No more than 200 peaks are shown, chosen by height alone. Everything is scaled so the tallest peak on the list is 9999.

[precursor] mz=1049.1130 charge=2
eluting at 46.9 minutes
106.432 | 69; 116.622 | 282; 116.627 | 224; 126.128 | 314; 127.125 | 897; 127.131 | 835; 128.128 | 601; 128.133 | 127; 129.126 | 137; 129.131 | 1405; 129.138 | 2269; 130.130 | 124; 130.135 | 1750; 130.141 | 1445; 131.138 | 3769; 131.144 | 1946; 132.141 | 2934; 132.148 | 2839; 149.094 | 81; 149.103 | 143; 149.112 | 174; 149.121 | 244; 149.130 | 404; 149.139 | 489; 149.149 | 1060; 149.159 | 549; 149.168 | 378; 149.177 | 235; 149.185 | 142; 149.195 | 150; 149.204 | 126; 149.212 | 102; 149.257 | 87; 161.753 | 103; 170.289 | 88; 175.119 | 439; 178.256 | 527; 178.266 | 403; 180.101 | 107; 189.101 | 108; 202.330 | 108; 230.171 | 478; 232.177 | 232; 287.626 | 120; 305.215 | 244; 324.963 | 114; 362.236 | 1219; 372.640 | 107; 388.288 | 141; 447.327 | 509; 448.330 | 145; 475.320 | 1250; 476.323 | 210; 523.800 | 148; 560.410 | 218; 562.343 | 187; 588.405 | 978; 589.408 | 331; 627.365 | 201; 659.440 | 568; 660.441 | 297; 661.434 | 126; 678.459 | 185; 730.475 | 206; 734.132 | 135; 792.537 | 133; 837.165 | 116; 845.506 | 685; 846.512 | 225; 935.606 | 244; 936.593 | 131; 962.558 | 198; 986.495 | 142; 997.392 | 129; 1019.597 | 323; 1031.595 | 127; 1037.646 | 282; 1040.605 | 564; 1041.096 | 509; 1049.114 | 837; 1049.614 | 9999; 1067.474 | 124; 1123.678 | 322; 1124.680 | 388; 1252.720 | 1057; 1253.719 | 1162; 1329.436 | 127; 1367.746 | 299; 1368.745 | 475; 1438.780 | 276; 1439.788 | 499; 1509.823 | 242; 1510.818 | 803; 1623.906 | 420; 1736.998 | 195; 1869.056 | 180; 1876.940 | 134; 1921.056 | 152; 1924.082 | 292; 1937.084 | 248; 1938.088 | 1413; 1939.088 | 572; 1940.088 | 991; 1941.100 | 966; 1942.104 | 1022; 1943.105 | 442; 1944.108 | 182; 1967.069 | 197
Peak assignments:
y1: 175.119
y3: 678.459
y8: 1123.678
y8^2: 562.343
y9: 1252.720
y10: 1367.746
y11: 1438.780
y12: 1509.823
b1: 362.236
b2: 475.320
b3: 588.405
b4: 659.440
b5: 730.475
b6: 845.506
y2-18: 589.408
y3-17: 661.434
a2: 447.327
a3: 560.410
precursor-17^2: 1040.605
precursor^2: 1049.114
cleaved tag: 305.215
reporter: 126.128
reporter: 127.125
reporter: 127.131
reporter: 128.128
reporter: 128.133
reporter: 129.126
reporter: 129.131
reporter: 129.138
reporter: 130.130
reporter: 130.135
reporter: 130.141
reporter: 131.138
reporter: 131.144
reporter: 132.141
reporter: 132.148
a2 iso1: 448.330
b2 iso1: 476.323
b4 iso1: 660.441
b6 iso1: 846.512
y8 iso1: 1124.680
y9 iso1: 1253.719
y10 iso1: 1368.745
Assignment: [+304.2071]-GILAADESTGSIAK[+304.2071]R - 99%
Molecular formula: C78[13C]14H159N21[15N]4O29 | Calculated mass: 2096.2087 Da | Error: +1.3 ppm | Explained intensity: 54% | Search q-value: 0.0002 | Observed mass: 2096.211 Da

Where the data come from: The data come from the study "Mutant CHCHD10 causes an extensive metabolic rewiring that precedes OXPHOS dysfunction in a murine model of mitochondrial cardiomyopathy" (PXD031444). Taxonomy: Mus musculus. Experimental condition: material: heart. enzyme=trypsin. Acquisition details: instrument Orbitrap Fusion Lumos, fragmentation HCD.